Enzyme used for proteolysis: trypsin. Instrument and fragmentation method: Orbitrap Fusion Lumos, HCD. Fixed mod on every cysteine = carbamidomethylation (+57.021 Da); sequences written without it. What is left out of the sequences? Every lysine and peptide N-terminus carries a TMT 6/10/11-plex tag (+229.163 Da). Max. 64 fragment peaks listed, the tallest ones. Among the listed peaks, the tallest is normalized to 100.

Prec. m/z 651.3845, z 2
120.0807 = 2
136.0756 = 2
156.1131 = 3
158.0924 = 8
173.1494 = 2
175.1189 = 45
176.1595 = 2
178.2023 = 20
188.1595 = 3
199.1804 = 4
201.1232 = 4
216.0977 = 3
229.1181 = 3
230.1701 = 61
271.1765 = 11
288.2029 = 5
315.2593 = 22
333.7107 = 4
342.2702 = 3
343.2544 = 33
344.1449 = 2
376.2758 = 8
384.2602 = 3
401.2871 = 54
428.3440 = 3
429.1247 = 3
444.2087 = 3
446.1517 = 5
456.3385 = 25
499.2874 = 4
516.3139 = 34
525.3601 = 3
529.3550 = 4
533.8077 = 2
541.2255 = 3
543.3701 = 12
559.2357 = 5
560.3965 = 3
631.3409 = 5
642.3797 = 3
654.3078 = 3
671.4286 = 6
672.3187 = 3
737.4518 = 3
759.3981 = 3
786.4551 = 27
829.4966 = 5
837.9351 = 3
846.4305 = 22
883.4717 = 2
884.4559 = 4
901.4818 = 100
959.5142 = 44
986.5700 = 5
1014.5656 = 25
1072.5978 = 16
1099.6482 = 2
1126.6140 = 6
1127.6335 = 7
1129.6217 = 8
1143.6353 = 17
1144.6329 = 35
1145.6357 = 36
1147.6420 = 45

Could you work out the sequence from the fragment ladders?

The precursor has m/z 651.3845 and charge 2+, which gives a neutral mass of 1300.754 Da.

y ladder (C-terminus first), start = water + proton (19.018):
y1 175.1189: +156.1011 = R
y2 288.2029: +113.0840 = L/I
y3 401.2871: +113.0842 = L/I
y4 516.3139: +115.0268 = D
y5 631.3409: +115.0270 = D
y6 759.3981: +128.0572 = Q
y7 846.4305: +87.0324 = S
y8 959.5142: +113.0837 = L/I
Between the last y ion and the whole peptide (MH+): 342.25 = L/I with the terminal +229.16

The b-ion series, read from the N-terminus, with a start of 1.007 (one proton):
b1 343.2544: +342.2471 = L/I with the terminal +229.16
b2 456.3385: +113.0841 = L/I
b3 543.3701: +87.0316 = S
b4 671.4286: +128.0585 = Q
b5 786.4551: +115.0265 = D
b6 901.4818: +115.0267 = D
b7 1014.5656: +113.0838 = L/I
Taking water and the last b ion from MH+ leaves 269.19 = a gap that fits L/I + R (order open)

The peptide that matches is ILSQDDLLR, with a calculated mass of 1300.755 Da. The masses do not tell L from I, so that choice is not read from the ladders.

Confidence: 0.99
Annotation: [(175.1189, "y1"), (288.2029, "y2"), (401.2871, "y3"), (516.3139, "y4"), (631.3409, "y5"), (759.3981, "y6"), (846.4305, "y7"), (959.5142, "y8"), (343.2544, "b1"), (456.3385, "b2"), (543.3701, "b3"), (671.4286, "b4"), (786.4551, "b5"), (901.4818, "b6"), (1014.5656, "b7"), (158.0924, "y1-NH3"), (271.1765, "y2-NH3"), (384.2602, "y3-NH3"), (499.2874, "y4-NH3"), (525.3601, "b3-H2O"), (883.4717, "b6-H2O"), (884.4559, "b6-NH3"), (315.2593, "a1"), (428.3440, "a2"), (986.5700, "a7"), (642.3797, "precursor-H2O(2+)"), (201.1232, "internal-LS"), (216.0977, "internal-SQ"), (229.1181, "internal-DL"), (344.1449, "internal-DDL"), (444.2087, "internal-LSQD"), (446.1517, "internal-SQDD"), (230.1701, "intact tag")]